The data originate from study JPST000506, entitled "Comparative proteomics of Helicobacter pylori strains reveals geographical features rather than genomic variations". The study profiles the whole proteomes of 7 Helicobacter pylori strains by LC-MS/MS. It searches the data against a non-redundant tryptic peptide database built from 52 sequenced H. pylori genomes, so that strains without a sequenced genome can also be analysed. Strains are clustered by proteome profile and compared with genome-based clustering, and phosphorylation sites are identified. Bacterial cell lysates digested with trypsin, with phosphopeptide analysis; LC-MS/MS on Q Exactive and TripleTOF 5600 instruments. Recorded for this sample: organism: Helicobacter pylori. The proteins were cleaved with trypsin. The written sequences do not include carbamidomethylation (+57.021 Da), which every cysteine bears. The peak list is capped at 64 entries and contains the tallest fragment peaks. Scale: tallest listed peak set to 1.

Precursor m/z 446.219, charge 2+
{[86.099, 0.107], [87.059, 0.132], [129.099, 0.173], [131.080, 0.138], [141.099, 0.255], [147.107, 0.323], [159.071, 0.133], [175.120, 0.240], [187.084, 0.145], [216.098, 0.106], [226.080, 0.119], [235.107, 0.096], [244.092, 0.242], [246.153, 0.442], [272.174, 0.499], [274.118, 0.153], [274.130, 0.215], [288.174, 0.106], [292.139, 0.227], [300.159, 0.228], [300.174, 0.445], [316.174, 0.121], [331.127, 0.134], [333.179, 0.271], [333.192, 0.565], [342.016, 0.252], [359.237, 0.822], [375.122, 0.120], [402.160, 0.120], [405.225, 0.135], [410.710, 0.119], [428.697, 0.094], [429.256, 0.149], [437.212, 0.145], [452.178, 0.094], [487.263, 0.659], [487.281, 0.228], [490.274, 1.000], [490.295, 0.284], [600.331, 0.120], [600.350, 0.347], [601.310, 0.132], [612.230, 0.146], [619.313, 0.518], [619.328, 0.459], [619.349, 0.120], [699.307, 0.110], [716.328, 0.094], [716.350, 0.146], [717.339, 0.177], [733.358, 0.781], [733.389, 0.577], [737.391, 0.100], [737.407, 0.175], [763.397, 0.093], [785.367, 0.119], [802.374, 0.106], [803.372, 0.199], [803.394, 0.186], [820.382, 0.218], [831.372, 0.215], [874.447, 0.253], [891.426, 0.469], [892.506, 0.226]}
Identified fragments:
ion	m/z
y1	175.120
y2	246.153
y3	359.237
y4	490.274
y5	619.328
y6	733.358
y7	820.382
y7++	410.710
b4	402.160
y5-H2O	601.310
y6-NH3	716.350
y7-H2O	802.374
y7-NH3	803.372
b7-H2O	699.307
a2	131.080
prec-H2O++	437.212
prec	891.426
imm L/I	86.099
Candidate: ASNEMIAR (prob. 0.99)
Theoretical neutral mass: 890.4280 Da | Intensity explained: 36% | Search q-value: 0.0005 | Measured neutral mass: 890.423 Da